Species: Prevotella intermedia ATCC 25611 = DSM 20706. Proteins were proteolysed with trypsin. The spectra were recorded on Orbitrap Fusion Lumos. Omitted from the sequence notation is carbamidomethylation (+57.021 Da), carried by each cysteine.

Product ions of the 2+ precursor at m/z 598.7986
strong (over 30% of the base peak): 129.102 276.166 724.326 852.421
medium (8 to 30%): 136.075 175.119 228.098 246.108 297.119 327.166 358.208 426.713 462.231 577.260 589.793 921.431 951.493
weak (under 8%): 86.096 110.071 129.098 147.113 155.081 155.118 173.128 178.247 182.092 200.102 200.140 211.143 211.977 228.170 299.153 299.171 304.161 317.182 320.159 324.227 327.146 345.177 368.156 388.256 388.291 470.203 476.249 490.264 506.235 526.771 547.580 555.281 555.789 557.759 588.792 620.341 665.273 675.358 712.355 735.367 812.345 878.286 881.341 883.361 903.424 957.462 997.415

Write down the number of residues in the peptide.
Number of residues: 11.

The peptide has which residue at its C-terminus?
That is arginine (R).

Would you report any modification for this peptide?
No reportable modification.

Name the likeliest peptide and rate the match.
SGTVKFDADTR
How sure: almost certain
Close rivals: -

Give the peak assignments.
175.119 = y1, 228.098 = b3-H2O, 228.170 = VK internal, 246.108 = b3, 276.166 = y2, 317.182 = a4, 327.166 = b4-H2O, 345.177 = b4, 426.713 = y7++, 462.231 = y4, 476.249 = y8++, 490.264 = VKFD internal, 526.771 = y9++, 555.281 = y10++, 577.260 = y5, 589.793 = precursor-H2O++, 620.341 = b6, 724.326 = y6, 735.367 = b7, 852.421 = y7, 903.424 = b9-H2O, 921.431 = b9, 951.493 = y8

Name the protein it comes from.
Uncharacterized protein (CTM53_04770, A0AAJ3VE22), residues 57 to 67; it is shared, with other genes numbering 5.

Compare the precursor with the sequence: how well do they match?
Error -0.6 ppm vs. calculated m/z 598.7989.